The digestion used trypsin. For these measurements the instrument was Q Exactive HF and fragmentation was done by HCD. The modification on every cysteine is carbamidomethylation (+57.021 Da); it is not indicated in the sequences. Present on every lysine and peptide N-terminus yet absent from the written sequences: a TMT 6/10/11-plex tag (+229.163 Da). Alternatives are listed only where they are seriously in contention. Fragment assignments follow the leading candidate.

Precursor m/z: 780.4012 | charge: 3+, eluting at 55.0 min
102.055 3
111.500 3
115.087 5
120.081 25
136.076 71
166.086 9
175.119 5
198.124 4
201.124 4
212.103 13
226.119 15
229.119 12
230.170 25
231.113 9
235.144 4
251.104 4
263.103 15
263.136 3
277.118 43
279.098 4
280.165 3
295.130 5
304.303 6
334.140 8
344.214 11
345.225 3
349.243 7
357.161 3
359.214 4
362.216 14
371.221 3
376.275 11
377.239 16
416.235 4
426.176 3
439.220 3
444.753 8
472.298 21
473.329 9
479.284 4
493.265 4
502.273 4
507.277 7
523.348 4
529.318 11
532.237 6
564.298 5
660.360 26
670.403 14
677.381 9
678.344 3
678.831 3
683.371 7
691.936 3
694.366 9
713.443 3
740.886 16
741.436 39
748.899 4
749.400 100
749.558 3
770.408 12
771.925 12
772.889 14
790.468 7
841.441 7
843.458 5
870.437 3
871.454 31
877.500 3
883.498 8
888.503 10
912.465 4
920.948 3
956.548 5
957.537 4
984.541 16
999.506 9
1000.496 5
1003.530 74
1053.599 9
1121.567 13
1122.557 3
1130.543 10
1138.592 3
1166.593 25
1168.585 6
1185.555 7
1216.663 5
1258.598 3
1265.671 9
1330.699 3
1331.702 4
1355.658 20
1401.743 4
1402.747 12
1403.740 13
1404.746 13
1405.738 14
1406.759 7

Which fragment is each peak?
136.076 Y immonium; 871.454 b6+; 660.360 b4+; 120.081 F immonium; 230.170 cleaved tag; 1355.658 y11+; 984.541 b7+; 529.318 b3+; 1130.543 y9+; 999.506 y8+; 694.366 y5+; 841.441 y6+; 843.458 a6+; 175.119 y1+; 956.548 a7+; 416.235 b2+; 912.465 y7+; 357.161 PQM internal; 1258.598 y10+; 345.225 y3+; 102.055 E immonium

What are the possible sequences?
GEIMPNIPQMSAFWYAVR - 0.99
Apparently also in the isolation window: NYGLLSCFK [z=2] - 376.275 y1+; 507.277 b2+; 523.348 y2+; 564.298 b3+; 677.381 b4+; 683.371 y3+; 770.408 y4+; 790.468 b5+; 877.500 b6+; 883.498 y5+; 1053.599 y7+; 1216.663 y8+